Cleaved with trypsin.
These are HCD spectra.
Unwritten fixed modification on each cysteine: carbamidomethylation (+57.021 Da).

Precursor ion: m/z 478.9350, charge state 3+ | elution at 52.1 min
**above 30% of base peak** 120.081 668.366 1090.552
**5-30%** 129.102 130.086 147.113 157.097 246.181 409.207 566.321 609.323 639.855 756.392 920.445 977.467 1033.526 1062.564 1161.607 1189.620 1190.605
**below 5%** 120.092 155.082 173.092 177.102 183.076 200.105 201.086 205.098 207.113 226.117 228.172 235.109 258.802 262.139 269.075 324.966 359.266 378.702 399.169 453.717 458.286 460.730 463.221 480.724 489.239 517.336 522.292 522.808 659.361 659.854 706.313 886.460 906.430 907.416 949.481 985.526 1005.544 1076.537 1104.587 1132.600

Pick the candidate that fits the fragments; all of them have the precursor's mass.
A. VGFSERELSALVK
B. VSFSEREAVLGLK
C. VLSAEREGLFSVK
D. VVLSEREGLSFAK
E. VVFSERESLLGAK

Answer: A
In terms of matched b and y ions, the counts are 12 for A, 4 for B, 4 for C, 3 for D and 3 for E.

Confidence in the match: 99%
Labelled peaks:
147.113  y1 +K
246.181  y2 +V
359.266  y3 +L
517.336  y5 +SA
458.286  y8++ +REL
522.808  y9++ +E
566.321  y10++ +S
639.855  y11++ +F
668.366  y12++ +G
157.097  b2 +VG
1076.537  b10
1189.620  b11 +L
130.086  y1-NH3
228.172  y2-H2O
659.361  y12-H2O++
659.854  y12-NH3++
129.102  a2
177.102  internal GF-CO
205.098  internal GF
207.113  internal FS-CO
235.109  internal FS
120.081  Imm-F
Probably mixed in: EAFSLFDK/2 at m/z 478.74, with b2 201.086, y2 262.139, y3 409.207, y4 522.292, y5 609.323, y6 756.392